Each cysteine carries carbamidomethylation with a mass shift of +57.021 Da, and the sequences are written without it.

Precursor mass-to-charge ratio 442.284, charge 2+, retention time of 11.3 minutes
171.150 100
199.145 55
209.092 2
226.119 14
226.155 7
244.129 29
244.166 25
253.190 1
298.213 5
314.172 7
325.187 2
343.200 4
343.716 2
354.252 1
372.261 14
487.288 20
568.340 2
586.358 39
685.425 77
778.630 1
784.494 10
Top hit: VVVVDKPK
Posterior probability: 0.99
PTMs: none | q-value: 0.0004 | Protein: PDZ domain-containing protein (THAPSDRAFT_21595, B8BWS4) | Order not fixed by the main ion series: P7-K8
Identified fragments: 171.150 = a2 | 199.145 = b2 | 226.155 = y2-H2O | 244.129 = int(DK) | 244.166 = y2 | 298.213 = b3 | 314.172 = int(VVD) | 343.200 = int(VDK) | 354.252 = y3-H2O | 372.261 = y3 | 487.288 = y4 | 586.358 = y5 | 685.425 = y6 | 784.494 = y7

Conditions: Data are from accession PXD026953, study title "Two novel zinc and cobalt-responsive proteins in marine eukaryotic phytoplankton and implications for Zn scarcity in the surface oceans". Experimental condition: organism: Thalassiosira pseudonana; strain: CCMP1335; material: whole cells; treatment: cobalt added (no zinc); time: log phase; medium: EDTA-buffered trace metal seawater medium. Cleavage enzyme: trypsin. The mass spectrometer was Q Exactive.